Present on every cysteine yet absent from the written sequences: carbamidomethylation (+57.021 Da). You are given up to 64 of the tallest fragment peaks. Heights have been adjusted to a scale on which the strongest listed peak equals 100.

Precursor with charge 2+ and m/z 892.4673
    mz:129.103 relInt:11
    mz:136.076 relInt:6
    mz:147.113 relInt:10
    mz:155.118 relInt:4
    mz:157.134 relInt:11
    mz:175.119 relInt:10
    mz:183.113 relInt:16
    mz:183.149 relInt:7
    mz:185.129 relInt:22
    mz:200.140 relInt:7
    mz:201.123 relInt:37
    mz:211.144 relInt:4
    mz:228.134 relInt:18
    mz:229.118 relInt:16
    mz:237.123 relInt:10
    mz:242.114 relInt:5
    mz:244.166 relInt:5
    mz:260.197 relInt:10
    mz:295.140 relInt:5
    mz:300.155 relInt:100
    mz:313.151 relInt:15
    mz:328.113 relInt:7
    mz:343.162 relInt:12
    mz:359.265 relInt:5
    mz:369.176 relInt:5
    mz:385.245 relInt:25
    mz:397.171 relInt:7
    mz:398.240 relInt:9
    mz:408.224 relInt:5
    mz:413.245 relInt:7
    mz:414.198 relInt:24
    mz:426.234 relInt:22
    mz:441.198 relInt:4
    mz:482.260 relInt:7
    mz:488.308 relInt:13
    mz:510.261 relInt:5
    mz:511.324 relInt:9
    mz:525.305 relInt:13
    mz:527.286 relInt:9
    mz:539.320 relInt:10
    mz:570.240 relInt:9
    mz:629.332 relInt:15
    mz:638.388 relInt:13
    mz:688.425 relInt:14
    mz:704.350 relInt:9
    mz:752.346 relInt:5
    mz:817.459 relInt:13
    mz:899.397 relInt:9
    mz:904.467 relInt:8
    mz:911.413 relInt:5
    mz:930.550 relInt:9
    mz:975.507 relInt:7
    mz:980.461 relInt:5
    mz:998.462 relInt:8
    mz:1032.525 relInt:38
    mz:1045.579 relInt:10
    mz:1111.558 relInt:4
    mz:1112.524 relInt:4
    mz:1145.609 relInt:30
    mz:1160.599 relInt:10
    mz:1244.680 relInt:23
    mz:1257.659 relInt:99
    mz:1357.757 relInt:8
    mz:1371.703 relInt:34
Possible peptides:
1. IADINPN[+0.9840]DIESIEVLK (99%)
Molecular formula: C78H130N18O29 | Monoisotopic mass: 1782.9251 Da | Mass error: -2.8 ppm | Intensity explained: 59% | Cleavages seen: 12 of 15 | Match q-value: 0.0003 | Source protein: TonB-dependent receptor (MXAN_4746, Q1D365) | Position in protein: 201-216 | Organism: Myxococcus xanthus | Neutral mass: 1782.920 Da | Stretches of unproven order: I1-A2, I9-E10, S11-I12
Fragment annotation:
m/z 300.155: b3
m/z 1257.659: y11
m/z 201.123: internal SI
m/z 1371.703: y12
m/z 414.198: internal ADIN
m/z 185.129: b2
m/z 228.134: internal IN
m/z 229.118: internal DI
m/z 183.113: internal SI-H2O
m/z 629.332: y11^2+
m/z 688.425: y6
m/z 488.308: y4
m/z 343.162: internal DIN
m/z 157.134: a2
m/z 129.103: y1-H2O
m/z 147.113: y1
m/z 260.197: y2
m/z 1160.599: y10
m/z 1045.579: y9
m/z 570.240: internal PN[+0.9840]DIE
m/z 527.286: b5
m/z 930.550: y8
m/z 328.113: internal PN[+0.9840]D
m/z 200.140: internal IN-CO
m/z 510.261: b5-NH3
m/z 359.265: y3
m/z 441.198: internal PN[+0.9840]DI

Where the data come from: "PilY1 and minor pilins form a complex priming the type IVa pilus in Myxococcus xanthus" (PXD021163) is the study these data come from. Taxonomy: Myxococcus xanthus DK 1622. Recorded for this sample: strain: DK1622 derivative. Protein digestion was performed with trypsin. MS/MS acquired on Q Exactive.